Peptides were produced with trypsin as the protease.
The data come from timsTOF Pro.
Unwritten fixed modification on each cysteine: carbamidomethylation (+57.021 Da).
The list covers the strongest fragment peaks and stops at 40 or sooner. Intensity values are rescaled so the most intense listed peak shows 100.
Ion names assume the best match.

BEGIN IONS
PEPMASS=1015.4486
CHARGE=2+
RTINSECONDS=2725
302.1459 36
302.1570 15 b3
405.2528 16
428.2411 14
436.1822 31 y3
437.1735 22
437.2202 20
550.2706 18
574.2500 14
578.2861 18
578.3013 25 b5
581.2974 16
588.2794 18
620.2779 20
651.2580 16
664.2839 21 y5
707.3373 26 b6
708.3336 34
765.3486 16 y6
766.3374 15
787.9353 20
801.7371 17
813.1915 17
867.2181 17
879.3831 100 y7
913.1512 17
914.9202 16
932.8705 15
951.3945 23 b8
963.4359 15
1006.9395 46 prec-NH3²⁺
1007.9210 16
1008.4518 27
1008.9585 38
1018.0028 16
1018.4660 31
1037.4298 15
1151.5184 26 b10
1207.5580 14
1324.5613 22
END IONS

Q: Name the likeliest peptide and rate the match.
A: AMVYLEDETVNTDLCEK (99%)

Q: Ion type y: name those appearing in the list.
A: y3, y5, y6 and y7.